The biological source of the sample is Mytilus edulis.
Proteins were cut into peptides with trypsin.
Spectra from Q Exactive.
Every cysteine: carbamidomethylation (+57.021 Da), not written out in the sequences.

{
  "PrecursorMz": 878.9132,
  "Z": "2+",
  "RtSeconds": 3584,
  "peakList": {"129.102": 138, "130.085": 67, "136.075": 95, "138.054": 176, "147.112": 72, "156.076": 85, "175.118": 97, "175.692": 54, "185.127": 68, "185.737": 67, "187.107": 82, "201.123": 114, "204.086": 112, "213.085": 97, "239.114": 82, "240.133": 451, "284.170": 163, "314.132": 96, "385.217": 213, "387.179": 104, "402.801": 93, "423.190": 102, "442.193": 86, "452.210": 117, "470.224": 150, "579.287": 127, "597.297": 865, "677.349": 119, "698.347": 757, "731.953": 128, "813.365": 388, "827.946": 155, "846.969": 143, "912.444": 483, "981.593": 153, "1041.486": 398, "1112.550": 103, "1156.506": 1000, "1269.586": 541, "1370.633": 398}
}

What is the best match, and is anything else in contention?
ASVETLDEVDTPDTHK (prob. 0.99)

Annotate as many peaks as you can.
y10 at 1156.506 | y5 at 597.297 | y6 at 698.347 | y11 at 1269.586 | y8 at 912.444 | b3-H2O at 240.133 | y12 at 1370.633 | y9 at 1041.486 | y7 at 813.365 | y3 at 385.217 | y2 at 284.170 | b5-H2O at 470.224 | y1-H2O at 129.102 | y5-H2O at 579.287 | b4 at 387.179 | int. PD at 213.085 | int. DTP at 314.132 | int. TH at 239.114 | int. SV at 187.107 | y1 at 147.112 | y1-NH3 at 130.085

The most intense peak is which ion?
The annotation at m/z 1156.506 is y10, which stands for the last 10 residues (DEVDTPDTHK), charge 1+.

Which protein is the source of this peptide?
Actin-modulator (MEDL_13894, A0A8S3R204), residues 235 to 250 (shared; other genes: 2).

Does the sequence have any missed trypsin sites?
None were missed.